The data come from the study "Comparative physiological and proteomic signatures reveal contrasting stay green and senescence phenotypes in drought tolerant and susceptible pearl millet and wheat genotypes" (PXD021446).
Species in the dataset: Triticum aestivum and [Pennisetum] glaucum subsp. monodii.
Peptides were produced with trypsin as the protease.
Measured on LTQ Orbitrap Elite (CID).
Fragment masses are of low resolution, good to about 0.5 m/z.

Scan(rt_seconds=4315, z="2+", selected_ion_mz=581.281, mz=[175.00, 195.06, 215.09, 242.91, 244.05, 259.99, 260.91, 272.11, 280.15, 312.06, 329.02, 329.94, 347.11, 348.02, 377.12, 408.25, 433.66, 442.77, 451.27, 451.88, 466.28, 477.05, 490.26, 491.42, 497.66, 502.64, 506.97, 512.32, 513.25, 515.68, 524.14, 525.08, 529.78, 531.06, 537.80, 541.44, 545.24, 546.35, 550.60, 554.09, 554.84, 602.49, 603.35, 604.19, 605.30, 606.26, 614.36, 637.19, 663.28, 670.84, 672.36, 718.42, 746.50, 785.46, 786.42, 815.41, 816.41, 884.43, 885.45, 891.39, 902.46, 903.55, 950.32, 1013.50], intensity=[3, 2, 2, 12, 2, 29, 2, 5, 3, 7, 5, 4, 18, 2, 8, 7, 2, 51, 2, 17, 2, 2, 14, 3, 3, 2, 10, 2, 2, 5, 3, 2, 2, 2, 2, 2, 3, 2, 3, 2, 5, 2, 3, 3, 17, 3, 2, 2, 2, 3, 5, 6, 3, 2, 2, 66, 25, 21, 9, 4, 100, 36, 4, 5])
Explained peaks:
y8 902.46
y7 815.41
y8-H2O++ 442.77
y8 M+1 903.55
b2 259.99
y7 M+1 816.41
y8-H2O 884.43
b3 347.11
y5 605.30
y8++ 451.88
y4 490.26
y9-H2O++ 506.97
y3 377.12
y7++ 408.25
y6 718.42
b6 672.36
y9-NH3 1013.50
y2-H2O 272.11
y4 M+1 491.42
y1 175.00
y5 M+1 606.26
b7 785.46
Interpretation: MQSPIDLSDR (0.99)
Modifications: none; Chemical formula: C47H80N14O18S; Theoretical neutral mass: 1160.5496 Da; Matched intensity: 77%; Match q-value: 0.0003